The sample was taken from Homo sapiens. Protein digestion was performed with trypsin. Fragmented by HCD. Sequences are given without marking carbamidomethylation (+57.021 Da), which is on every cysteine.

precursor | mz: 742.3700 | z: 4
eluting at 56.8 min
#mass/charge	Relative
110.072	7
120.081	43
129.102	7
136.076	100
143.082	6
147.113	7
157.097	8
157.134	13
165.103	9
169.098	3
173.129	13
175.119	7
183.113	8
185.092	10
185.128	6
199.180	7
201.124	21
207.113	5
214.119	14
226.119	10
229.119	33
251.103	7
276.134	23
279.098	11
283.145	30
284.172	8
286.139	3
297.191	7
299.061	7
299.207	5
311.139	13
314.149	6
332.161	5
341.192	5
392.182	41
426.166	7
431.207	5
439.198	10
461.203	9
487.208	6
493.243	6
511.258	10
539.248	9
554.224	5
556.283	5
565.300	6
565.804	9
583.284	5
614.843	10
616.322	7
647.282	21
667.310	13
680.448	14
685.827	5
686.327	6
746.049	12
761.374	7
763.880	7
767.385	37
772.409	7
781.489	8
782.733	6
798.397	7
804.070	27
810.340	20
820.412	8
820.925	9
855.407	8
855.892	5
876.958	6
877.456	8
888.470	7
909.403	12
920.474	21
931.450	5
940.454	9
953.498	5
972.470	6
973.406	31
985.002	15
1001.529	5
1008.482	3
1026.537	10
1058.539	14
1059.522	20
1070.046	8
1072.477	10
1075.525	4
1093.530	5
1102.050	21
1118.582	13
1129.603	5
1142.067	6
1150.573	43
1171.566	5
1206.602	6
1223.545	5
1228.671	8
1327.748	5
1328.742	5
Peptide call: LDYFQPSFESLIRAQVVYYSEM(ox)HK
Confidence: confident, 99%
Molecular formula: C137H200N32O40S; Error: +6.4 ppm; Observed mass: 2965.451 Da; Order not shown by the fragments: L1-D2, A14-V16, S20-E21
Ions assigned:
| m/z | ion |
|---|---|
| 110.07 | immonium H |
| 120.08 | immonium F |
| 129.10 | y1-H2O |
| 136.08 | immonium Y |
| 147.11 | y1 |
| 157.10 | int. PS-CO |
| 185.09 | int. PS |
| 201.12 | a2 |
| 226.12 | int. QP |
| 229.12 | b2 |
| 251.10 | int. YS |
| 276.13 | int. FQ |
| 279.10 | int. DY |
| 283.15 | int. YF-CO |
| 284.17 | y2 |
| 311.14 | int. YF |
| 314.15 | int. PSF-H2O |
| 332.16 | int. PSF |
| 392.18 | b3 |
| 426.17 | int. DYF |
| 431.21 | y3 |
| 439.20 | int. YFQ |
| 461.20 | int. PSFE |
| 487.21 | y7++ |
| 511.26 | a4 |
| 539.25 | b4 |
| 554.22 | int. DYFQ |
| 583.28 | y5-CH4SO |
| 647.28 | y5 |
| 667.31 | b5 |
| 685.83 | y11++ |
| 686.33 | y11++ isotope |
| 763.88 | y12++ |
| 767.39 | y19+++ |
| 810.34 | y6 |
| 820.41 | y13++ |
| 876.96 | y14++ |
| 877.46 | y14++ isotope |
| 888.47 | y15-CH4SO++ |
| 920.47 | y15++ |
| 973.41 | y7 |
| 985.00 | y16++ |
| 1008.48 | y8-CH4SO |
| 1026.54 | y17-CH4SO++ |
| 1058.54 | y17++ |
| 1070.05 | b18-H2O++ |
| 1072.48 | y8 |
| 1093.53 | y18-NH3++ |
| 1102.05 | y18++ |
| 1142.07 | y19-NH3++ |
| 1150.57 | y19++ |